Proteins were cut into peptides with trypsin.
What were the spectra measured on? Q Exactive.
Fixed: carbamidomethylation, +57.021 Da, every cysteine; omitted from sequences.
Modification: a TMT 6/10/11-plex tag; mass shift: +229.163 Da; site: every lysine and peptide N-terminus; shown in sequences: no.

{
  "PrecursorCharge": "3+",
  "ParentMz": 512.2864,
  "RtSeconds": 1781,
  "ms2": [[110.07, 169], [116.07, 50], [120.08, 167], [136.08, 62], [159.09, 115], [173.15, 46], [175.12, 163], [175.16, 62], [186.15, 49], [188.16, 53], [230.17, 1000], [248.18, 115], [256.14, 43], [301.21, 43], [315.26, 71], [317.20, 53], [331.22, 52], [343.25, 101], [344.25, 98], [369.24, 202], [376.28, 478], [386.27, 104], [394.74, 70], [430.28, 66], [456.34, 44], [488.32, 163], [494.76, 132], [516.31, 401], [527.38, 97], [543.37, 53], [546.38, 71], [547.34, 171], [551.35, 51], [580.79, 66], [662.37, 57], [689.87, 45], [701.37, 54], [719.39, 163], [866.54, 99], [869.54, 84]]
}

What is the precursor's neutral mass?
It comes to 1533.837 Da, via (m/z − 1.00728) × 3.

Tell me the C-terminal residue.
Lysine, written K.

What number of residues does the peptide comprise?
The peptide is 9 residues long.

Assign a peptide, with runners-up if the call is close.
* RFPWGDGNK (confidence 99%)

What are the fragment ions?
120.08 (immonium F); 159.09 (immonium W); 230.17 (intact tag); 376.28 (y1); 386.27 (b1); 494.76 (b6++); 516.31 (b2-NH3); 547.34 (y3); 662.37 (y4); 719.39 (y5)